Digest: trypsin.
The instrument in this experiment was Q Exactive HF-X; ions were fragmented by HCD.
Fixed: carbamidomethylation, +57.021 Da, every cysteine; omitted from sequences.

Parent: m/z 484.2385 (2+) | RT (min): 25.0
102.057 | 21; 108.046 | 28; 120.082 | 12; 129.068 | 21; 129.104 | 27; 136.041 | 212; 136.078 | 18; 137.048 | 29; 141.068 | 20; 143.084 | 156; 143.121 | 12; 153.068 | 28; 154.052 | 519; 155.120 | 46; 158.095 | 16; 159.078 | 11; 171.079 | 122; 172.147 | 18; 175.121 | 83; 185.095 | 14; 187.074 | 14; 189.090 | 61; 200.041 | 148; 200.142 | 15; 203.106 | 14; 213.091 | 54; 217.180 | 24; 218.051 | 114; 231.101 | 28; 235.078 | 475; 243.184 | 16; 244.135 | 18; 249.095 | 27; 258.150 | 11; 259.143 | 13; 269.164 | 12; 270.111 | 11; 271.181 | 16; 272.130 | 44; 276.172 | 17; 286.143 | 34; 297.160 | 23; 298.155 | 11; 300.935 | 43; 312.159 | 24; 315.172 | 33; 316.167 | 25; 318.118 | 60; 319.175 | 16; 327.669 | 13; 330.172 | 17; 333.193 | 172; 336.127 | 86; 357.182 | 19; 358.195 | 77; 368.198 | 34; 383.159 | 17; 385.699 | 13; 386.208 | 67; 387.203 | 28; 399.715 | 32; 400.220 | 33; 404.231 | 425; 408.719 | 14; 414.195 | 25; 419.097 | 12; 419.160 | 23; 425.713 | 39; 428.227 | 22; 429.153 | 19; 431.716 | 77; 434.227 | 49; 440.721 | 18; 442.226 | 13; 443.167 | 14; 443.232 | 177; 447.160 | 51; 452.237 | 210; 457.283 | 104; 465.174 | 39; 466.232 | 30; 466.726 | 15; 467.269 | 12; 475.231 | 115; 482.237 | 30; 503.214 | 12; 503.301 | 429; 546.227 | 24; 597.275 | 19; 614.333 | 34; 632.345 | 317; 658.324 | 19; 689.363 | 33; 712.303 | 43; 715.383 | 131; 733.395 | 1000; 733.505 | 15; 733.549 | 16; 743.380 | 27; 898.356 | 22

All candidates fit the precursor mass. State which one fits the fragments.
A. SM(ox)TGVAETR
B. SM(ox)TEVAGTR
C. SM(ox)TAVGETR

Result: B, SM(ox)TEVAGTR. Count the b and y ions that match: 7 for A, 11 for B and 7 for C.

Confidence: 99%
Peak labels: immonium E (102.057), internal AG (129.068), internal GT-H2O (141.068), y1-NH3 (158.095), internal GT (159.078), b2-CH4SO (171.079), y1 (175.121), internal TE-CO (203.106), internal TE-H2O (213.091), internal TE (231.101), b2 (235.078), internal M(ox)T (249.095), y2-NH3 (259.143), b3-CH4SO (272.130), y2 (276.172), internal TEV-H2O (312.159), y3-NH3 (316.167), b3-H2O (318.118), internal TEV (330.172), y3 (333.193), b3 (336.127), internal EVAG (357.182), y7-H2O^2 (358.195), y4-NH3 (387.203), y4 (404.231), y8-CH4SO^2 (408.719), y8-H2O^2 (431.716), y8^2 (440.721), b4-H2O (447.160), precursor-CH4SO^2 (452.237), b4 (465.174), precursor-H2O^2 (475.231), y5 (503.301), b5-H2O (546.227), y6-H2O (614.333), y6 (632.345), y7-H2O (715.383), y7 (733.395)